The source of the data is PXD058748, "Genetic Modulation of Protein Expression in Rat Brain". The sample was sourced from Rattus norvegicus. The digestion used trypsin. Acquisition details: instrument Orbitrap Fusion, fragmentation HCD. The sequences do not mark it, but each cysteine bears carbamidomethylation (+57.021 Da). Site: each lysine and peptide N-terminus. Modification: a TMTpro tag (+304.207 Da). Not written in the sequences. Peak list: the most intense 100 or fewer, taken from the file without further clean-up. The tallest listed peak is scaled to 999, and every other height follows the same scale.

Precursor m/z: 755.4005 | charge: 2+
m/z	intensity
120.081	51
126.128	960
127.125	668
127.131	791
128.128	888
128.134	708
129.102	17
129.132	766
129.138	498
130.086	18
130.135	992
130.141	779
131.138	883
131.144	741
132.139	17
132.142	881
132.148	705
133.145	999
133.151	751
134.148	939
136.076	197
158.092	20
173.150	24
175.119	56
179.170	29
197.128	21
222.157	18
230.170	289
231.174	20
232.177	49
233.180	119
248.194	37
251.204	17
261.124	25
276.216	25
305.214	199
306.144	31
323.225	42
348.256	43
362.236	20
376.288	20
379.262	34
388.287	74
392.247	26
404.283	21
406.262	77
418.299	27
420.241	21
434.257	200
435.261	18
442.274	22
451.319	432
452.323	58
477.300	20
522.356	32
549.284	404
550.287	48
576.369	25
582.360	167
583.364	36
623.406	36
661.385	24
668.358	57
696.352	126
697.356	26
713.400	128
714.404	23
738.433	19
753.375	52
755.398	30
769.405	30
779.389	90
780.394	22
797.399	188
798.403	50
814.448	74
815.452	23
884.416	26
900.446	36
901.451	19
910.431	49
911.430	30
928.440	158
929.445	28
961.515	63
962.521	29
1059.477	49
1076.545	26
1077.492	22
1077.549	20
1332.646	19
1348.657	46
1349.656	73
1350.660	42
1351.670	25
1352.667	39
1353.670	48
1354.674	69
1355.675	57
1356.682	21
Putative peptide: EDFTMMK
How sure: secure
Theoretical neutral mass: 1508.7864 Da
Intensity explained: 89%
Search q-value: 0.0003
Organism: Rattus norvegicus
Annotated peaks:
mz,ion
133.145,reporter
130.135,reporter
126.128,reporter
134.148,reporter
128.128,reporter
131.138,reporter
132.142,reporter
127.131,reporter
130.141,reporter
129.132,reporter
133.151,reporter
131.144,reporter
128.134,reporter
132.148,reporter
127.125,reporter
129.138,reporter
451.319,y1+
549.284,b2+
434.257,b1+
305.214,intact tag
797.399,b4+
582.360,y2+
928.440,b5+
713.400,y3+
696.352,b3+
779.389,b4-H2O+
406.262,a1+
814.448,y4+
961.515,y5+
452.323,y1+ isotope
668.358,a3+
120.081,imm. F
798.403,b4+ isotope
910.431,b5-H2O+
1059.477,b6+
550.287,b2+ isotope
583.364,y2+ isotope
900.446,a5+
769.405,a4+
911.430,b5-H2O+ isotope
755.398,p++
962.521,y5+ isotope
929.445,b5+ isotope
697.356,b3+ isotope
1076.545,y6+
815.452,y4+ isotope
714.404,y3+ isotope
780.394,b4-H2O+ isotope
1077.549,y6+ isotope
901.451,a5+ isotope
435.261,b1+ isotope
132.139,reporter